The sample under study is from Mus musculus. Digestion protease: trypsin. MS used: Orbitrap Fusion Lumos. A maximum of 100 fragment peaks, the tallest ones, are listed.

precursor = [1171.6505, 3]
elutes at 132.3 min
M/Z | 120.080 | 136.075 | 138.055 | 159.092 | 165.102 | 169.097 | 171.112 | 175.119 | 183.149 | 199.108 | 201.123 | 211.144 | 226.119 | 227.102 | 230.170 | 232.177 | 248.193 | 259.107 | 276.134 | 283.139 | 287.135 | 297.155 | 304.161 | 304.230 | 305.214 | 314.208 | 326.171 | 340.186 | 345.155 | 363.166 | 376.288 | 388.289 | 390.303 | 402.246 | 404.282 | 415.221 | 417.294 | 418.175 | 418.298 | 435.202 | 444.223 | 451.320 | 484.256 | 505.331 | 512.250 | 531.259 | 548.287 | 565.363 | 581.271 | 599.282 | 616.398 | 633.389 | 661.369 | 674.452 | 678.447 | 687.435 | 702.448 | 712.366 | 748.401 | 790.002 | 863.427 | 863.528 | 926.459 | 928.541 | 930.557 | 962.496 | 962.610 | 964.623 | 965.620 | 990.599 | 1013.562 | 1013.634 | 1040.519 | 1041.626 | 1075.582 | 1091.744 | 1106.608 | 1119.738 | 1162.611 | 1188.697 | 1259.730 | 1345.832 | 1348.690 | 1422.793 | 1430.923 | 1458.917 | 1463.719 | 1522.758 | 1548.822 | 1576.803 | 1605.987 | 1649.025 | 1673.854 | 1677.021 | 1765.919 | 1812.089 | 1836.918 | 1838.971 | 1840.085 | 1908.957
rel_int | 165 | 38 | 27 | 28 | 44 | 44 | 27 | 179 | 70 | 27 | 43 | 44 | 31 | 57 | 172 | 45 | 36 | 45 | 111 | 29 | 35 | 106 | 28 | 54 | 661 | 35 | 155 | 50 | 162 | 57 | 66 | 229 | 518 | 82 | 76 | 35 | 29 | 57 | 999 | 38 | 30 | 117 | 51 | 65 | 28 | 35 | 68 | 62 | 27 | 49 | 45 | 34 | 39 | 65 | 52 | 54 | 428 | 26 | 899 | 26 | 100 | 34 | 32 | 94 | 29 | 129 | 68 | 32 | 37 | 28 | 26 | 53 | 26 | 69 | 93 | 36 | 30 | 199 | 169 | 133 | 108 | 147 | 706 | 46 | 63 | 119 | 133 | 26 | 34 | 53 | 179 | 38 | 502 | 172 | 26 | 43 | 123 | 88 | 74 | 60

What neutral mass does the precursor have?
By the relation M = (m/z − 1.00728) × 3, M is 3511.930 Da.

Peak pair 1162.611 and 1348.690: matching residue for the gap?
The distance between the peaks is 186.079, which fits the residue mass of tryptophan (W), 186.079.

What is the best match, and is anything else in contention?
(tmtpro)-IPTAK(tmtpro)PELFAYPLDWSIVDSILMER
Confidence: very high, 99%

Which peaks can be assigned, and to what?
418.298 is b_1, 748.401 is y_6, 1348.690 is y_11, 305.214 is tag ion, 390.303 is a_1, 1673.854 is y_14, 702.448 is internal PTAK(tmtpro), 1119.738 is b_5, 175.119 is y_1, 1605.987 is b_9, 1677.021 is b_10, 1162.611 is y_10, 120.080 is imm. F, 326.171 is internal PLD, 1345.832 is b_7, 1463.719 is y_12, 962.496 is y_8, 1836.918 is y_15, 1458.917 is b_8, 863.427 is y_7, 928.541 is internal PTAK(tmtpro)PE, 1075.582 is y_9, 1840.085 is b_11, 183.149 is internal PL-28, 548.287 is y_4, 1430.923 is a_8, 227.102 is internal PE, 418.175 is y_3-17, 687.435 is b_4, 1576.803 is y_13, 340.186 is internal PEL, 599.282 is internal PLDWS, 616.398 is b_3, 211.144 is internal PL, 1812.089 is a_11, 201.123 is internal SI, 661.369 is y_5, 1649.025 is a_10, 435.202 is y_3, 136.075 is imm. Y, 1091.744 is a_5, 531.259 is y_4-17, 287.135 is y_2-17, 314.208 is internal SIL, 415.221 is internal SIVD, 304.161 is y_2, 512.250 is internal PLDW, 159.092 is imm. W, 199.108 is internal PT, 171.112 is internal PT-28, 712.366 is internal PLDWSI

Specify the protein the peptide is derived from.
RNA-binding protein 25 (Rbm25, B2RY56), residues 740 to 764.